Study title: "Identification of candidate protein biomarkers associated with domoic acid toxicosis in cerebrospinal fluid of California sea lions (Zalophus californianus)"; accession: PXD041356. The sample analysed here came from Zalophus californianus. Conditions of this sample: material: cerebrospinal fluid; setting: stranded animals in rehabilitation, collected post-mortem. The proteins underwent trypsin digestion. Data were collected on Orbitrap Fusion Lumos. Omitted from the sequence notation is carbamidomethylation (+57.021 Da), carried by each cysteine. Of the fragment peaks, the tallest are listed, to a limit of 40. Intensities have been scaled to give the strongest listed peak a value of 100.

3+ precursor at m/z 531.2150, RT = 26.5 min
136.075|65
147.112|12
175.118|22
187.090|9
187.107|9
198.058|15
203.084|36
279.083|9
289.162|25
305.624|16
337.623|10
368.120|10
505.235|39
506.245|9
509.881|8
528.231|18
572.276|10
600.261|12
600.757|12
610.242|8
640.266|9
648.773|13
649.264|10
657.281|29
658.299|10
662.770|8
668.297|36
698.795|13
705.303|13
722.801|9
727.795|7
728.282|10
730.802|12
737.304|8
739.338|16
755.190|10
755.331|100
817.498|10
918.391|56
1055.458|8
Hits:
* M(ox)MNGSHYSYSENR, more likely than not, 65%
* MM(ox)NGSHYSYSENR, less likely, 35%
The doubt is over which residue is modified.
Neutral mass: 1590.623 Da
Annotated peaks, taking the likeliest candidate:
immonium Y	136.075
y1	175.118
b2	279.083
y2	289.162
b6++	337.623
y4	505.235
precursor-CH4SO+++	509.881
y8++	528.231
y10++	600.261
y10++ isotope	600.757
b6-CH4SO	610.242
y11-NH3++	648.773
y11++	657.281
y5	668.297
y12++	722.801
y6	755.331
y7	918.391
y8	1055.458